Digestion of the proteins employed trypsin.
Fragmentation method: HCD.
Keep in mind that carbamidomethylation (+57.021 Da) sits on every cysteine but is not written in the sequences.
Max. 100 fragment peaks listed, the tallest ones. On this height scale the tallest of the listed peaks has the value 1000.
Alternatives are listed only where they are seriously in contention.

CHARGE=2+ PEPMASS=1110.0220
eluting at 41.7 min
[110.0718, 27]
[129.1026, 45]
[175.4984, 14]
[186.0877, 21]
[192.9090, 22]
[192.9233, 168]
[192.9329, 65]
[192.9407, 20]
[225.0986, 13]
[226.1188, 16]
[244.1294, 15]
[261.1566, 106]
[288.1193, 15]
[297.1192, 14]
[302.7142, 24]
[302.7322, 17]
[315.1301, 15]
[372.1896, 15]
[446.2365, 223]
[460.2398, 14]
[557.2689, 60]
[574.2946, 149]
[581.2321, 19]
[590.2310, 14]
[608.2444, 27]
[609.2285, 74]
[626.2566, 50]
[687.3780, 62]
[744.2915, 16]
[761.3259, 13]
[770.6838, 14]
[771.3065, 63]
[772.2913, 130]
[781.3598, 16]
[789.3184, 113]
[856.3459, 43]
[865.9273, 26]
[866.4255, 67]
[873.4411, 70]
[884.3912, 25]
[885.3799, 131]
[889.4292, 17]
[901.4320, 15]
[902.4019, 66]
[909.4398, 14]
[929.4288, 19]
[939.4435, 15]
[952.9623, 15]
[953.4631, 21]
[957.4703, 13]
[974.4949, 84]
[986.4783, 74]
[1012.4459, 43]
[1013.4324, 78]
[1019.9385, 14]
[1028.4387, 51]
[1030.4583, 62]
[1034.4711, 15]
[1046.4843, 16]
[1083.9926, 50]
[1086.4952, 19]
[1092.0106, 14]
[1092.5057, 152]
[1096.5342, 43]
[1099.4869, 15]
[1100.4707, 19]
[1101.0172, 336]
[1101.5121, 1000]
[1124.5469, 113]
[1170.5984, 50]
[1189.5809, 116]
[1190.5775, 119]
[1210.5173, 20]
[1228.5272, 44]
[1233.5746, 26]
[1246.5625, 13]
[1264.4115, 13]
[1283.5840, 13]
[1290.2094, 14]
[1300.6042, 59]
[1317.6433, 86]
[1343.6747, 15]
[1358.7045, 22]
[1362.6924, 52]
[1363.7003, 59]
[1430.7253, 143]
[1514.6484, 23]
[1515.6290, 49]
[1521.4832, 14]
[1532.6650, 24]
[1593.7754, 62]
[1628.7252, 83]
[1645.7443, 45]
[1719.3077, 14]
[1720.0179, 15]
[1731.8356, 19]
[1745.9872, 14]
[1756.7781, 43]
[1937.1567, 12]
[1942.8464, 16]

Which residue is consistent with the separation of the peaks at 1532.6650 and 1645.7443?
gap=113.0793; residue=leucine or isoleucine (L/I); residue mass=113.0841

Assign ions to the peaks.
y2 +NK = 261.1566 | y4 +GQ = 446.2365 | y5 +Q = 574.2946 | y6 +I = 687.3780 | y8 +GE = 873.4411 | y9 +T = 974.4949 | y11 +SQ = 1189.5809 | y12 +Q = 1317.6433 | y13 +I = 1430.7253 | y14 +Y = 1593.7754 | y15^2 +H = 865.9273 | y16^2 +S = 909.4398 | y17^2 +S = 952.9623 | b2 +QG = 186.0877 | b3 +Q[Deamidated] = 315.1301 | b6 +SSH = 626.2566 | b7 +Y = 789.3184 | b8 +I = 902.4019 | b9 +Q = 1030.4583 | b14 = 1532.6650 | b15 +I = 1645.7443 | y1-H2O = 129.1026 | y2-NH3 = 244.1294 | y3-NH3 = 372.1896 | y5-NH3 = 557.2689 | y9-NH3 = 957.4703 | y12-NH3 = 1300.6042 | b3-H2O = 297.1192 | b6-H2O = 608.2444 | b6-NH3 = 609.2285 | b7-H2O = 771.3065 | b7-NH3 = 772.2913 | b8-H2O = 884.3912 | b8-NH3 = 885.3799 | b9-H2O = 1012.4459 | b9-NH3 = 1013.4324 | b10-H2O = 1099.4869 | b10-NH3 = 1100.4707 | b11-NH3 = 1228.5272 | b14-H2O = 1514.6484 | b14-NH3 = 1515.6290 | b15-NH3 = 1628.7252 | b16-NH3 = 1756.7781 | a7 = 761.3259 | prec-H2O^2 = 1101.0172 | prec-NH3^2 = 1101.5121 | internal SH = 225.0986 | internal TGE = 288.1193 | H immonium = 110.0718 | y17^2+i = 953.4631 | y11+i = 1190.5775

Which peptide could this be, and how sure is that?
QGQ[Deamidated]SSHYIQSQTGEIQGQNK
How sure: 99%
Runners-up: none

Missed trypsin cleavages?
Missed cleavages: none.